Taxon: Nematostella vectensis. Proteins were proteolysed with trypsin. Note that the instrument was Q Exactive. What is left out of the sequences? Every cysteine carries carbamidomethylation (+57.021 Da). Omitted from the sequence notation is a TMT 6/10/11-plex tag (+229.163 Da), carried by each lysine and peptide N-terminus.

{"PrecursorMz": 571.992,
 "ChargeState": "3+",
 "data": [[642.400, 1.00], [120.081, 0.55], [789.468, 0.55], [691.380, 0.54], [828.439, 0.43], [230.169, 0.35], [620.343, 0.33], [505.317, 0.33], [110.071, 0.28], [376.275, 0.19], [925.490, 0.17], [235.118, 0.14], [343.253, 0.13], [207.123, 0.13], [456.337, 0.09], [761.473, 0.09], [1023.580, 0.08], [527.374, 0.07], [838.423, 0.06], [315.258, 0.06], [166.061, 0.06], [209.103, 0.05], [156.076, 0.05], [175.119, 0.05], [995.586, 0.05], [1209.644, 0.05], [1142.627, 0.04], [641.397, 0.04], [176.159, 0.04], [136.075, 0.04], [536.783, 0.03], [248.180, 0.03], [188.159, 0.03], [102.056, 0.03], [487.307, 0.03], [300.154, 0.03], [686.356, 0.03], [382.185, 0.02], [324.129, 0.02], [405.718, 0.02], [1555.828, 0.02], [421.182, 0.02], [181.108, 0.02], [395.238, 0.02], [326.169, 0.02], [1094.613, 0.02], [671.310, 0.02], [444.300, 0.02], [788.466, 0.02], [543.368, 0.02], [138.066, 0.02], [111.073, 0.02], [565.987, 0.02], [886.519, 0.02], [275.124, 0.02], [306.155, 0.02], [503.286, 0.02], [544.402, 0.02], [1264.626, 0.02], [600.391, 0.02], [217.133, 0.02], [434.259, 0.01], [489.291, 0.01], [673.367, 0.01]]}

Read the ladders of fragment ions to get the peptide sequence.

A neutral mass of 1712.954 Da follows from the precursor at m/z 571.992 with charge 3+.

y fragments, read from the C-terminus, starting with one water and one proton (19.018):
y1 376.275: +357.257 = K(+229.16)
y2 505.317: +129.042 = E
y3 620.343: +115.026 = D
y4 691.380: +71.037 = A
y5 828.439: +137.059 = H
y6 925.490: +97.051 = P
Last y ion to whole peptide (MH+): 788.47 = a gap that this step does not resolve

b ladder as read from the N-terminus, with a proton (1.007) as the base:
b1 343.253: +342.246 = L/I with the terminal +229.16
b2 456.337: +113.084 = L/I
b3 527.374: +71.037 = A
b4 642.400: +115.026 = D
b5 789.468: +147.068 = F
b6 886.519: +97.051 = P
b7 1023.580: +137.061 = H
b8 1094.613: +71.033 = A
b9 1209.644: +115.031 = D
Taking water and the last b ion from MH+ leaves 486.31 = a gap consistent with E + K(+229.16)

The peptide matched here is ILADFPHADEK; its mass is calculated as 1712.950 Da. Caveat: nothing in these steps tells L from I.

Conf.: 99%
Annotated peaks:
| m/z | ion |
|---|---|
| 376.275 | y1 |
| 505.317 | y2 |
| 620.343 | y3 |
| 691.380 | y4 |
| 828.439 | y5 |
| 925.490 | y6 |
| 536.783 | y7++ |
| 686.356 | y10++ |
| 343.253 | b1 |
| 456.337 | b2 |
| 527.374 | b3 |
| 642.400 | b4 |
| 789.468 | b5 |
| 886.519 | b6 |
| 1023.580 | b7 |
| 1094.613 | b8 |
| 1209.644 | b9 |
| 487.307 | y2-H2O |
| 673.367 | y4-H2O |
| 405.718 | y5-H2O++ |
| 503.286 | b7-H2O++ |
| 315.258 | a1 |
| 761.473 | a5 |
| 995.586 | a7 |
| 565.987 | precursor-H2O+++ |
| 181.108 | HA-CO internal |
| 207.123 | PH-CO internal |
| 209.103 | HA internal |
| 235.118 | PH internal |
| 300.154 | LAD internal |
| 306.155 | PHA internal |
| 324.129 | HAD internal |
| 382.185 | FPH internal |
| 421.182 | PHAD internal |
| 102.056 | E immonium |
| 110.071 | H immonium |
| 120.081 | F immonium |
| 230.169 | whole tag |